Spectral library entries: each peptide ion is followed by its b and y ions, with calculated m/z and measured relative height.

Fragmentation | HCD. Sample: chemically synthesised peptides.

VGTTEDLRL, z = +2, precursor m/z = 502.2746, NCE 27
132.102(120) y1+
157.097(260) b2+
258.145(130) b3+
288.203(90) y2+
359.193(10) b4+
373.706(110) y6++
401.287(400) y3+
424.230(80) y7++
436.727(80) b8++
452.740(10) y8++
516.314(270) y4+
603.262(20) b6+
645.357(549) y5+
716.346(20) b7+
746.404(759) y6+
847.452(390) y7+
872.447(30) b8+
904.473(999) y8+

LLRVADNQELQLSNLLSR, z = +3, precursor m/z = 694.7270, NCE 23
175.119(60) y1+
227.175(20) b2+
262.151(270) y2+
375.235(150) y3+
383.277(20) b3+
401.743(70) y7++
455.759(200) b8++
465.772(100) y8++
488.319(90) y4+
520.280(789) b9++
522.314(130) y9++
553.382(30) b5+
576.822(400) b10++
602.362(220) y5+
640.852(639) b11++
668.409(60) b6+
689.394(999) y6+
697.394(350) b12++
740.910(80) b13++
782.452(60) b7+
797.931(60) b14++
802.478(719) y7+
854.473(180) b15++
910.510(130) b8+
911.015(100) b16++
930.537(659) y8+
1039.553(370) b9+
1043.621(260) y9+
1152.637(150) b10+
1280.696(90) b11+

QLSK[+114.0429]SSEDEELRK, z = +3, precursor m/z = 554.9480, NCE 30
147.113(100) y1+
208.653(30) y3++
242.150(100) b2+
273.174(30) y4++
303.214(100) y2+
337.695(250) y5++
373.196(20) b6++
395.209(290) y6++
416.298(250) y3+
459.730(140) y7++
503.246(290) y8++
545.341(380) y4+
546.762(799) y9++
667.831(270) y10++
674.383(310) y5+
711.347(999) y11++
758.866(70) b12++
767.889(220) y12++
789.410(579) y6+
918.453(160) y7+
1005.485(120) y8+
1092.517(190) y9+

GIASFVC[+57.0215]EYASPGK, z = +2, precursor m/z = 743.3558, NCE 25
147.113(40) y1+
171.113(360) b2+
204.134(50) y2+
242.150(260) b3+
301.187(869) y3+
329.182(160) b4+
388.219(480) y4+
456.200(20) y8++
459.256(160) y5+
476.250(100) b5+
505.734(70) y9++
575.319(110) b6+
579.268(80) y10++
622.320(150) y6+
622.784(110) y11++
658.303(180) y12++
735.349(30) b7+
751.362(180) y7+
864.392(40) b8+
911.393(999) y8+
1010.461(879) y9+
1027.455(40) b9+
1098.492(90) b10+
1157.530(450) y10+
1185.525(100) b11+
1244.562(480) y11+
1315.599(300) y12+

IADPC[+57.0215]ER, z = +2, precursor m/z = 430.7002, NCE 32
175.119(80) y1+
185.128(120) b2+
281.126(120) y4++
300.155(40) b3+
304.162(20) y2+
338.640(20) y5++
464.192(50) y3+
561.245(999) y4+
676.272(170) y5+
747.309(180) y6+

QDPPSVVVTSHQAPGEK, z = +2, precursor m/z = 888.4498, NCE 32
147.113(20) y1+
244.093(50) b2+
333.177(10) y3+
341.146(30) b3+
430.230(310) y4+
501.267(90) y5+
525.230(20) b5+
624.299(50) b6+
629.325(40) y6+
718.381(110) y14++
723.367(50) b7+
766.384(50) y7+
766.907(999) y15++
822.436(20) b8+
824.420(10) y16++
853.416(50) y8+
954.464(130) y9+
1053.532(140) y10+
1152.601(140) y11+
1251.669(30) y12+
1338.701(40) y13+
1435.754(80) y14+
1532.807(40) y15+

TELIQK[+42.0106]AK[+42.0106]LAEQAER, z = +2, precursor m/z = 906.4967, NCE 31
175.119(130) y1+
231.098(729) b2+
304.162(50) y2+
344.182(679) b3+
375.199(120) y3+
457.266(110) b4+
503.257(200) y4+
585.324(50) b5+
614.338(30) y10++
632.300(260) y5+
678.367(60) y11++
703.337(539) y6+
719.401(10) b12++
755.430(60) b6+
816.421(480) y7+
826.467(50) b7+
986.527(549) y8+
996.572(40) b8+
1057.564(999) y9+
1227.669(649) y10+
1355.728(669) y11+
1468.812(150) y12+
1581.896(40) y13+

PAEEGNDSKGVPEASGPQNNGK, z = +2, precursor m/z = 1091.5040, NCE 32
298.140(160) b3+
318.177(140) y3+
427.182(120) b4+
432.220(90) y4+
484.204(80) b5+
657.331(160) y6+
713.274(270) b7+
714.353(190) y7+
800.306(80) b8+
801.385(200) y8+
872.422(80) y9+
928.401(190) b9+
985.422(110) b10+
1084.491(659) b11+
1098.517(999) y11+
1254.607(260) y13+
1469.734(140) y15+

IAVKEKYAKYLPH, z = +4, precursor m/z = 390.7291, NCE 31
156.077(579) y1+
185.128(90) b2+
253.130(999) y2+
265.142(20) y4++
284.197(10) b3+
329.190(70) y5++
364.708(40) y6++
366.214(220) y3+
416.750(80) b7++
426.240(290) y10+++
446.240(70) y7++
452.269(140) b8++
459.263(400) y11+++
482.942(899) y12+++
529.277(220) y4+
574.809(290) y9++
597.848(100) b10++
638.856(799) y10++
657.372(110) y5+
688.390(50) y11++
728.409(100) y6+
832.493(20) b7+
891.472(100) y7+
1019.567(40) y8+
1148.610(20) y9+

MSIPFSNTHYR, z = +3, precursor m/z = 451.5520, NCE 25
175.119(20) y1+
219.080(100) b2+
332.164(30) b3+
338.182(20) y2+
389.186(20) y6++
462.720(70) y7++
475.241(20) y3+
511.246(999) y8++
567.788(60) y9++
576.285(20) b5+
611.304(20) y10++
690.332(30) y5+
777.360(190) b7+
924.432(90) y7+
1021.485(60) y8+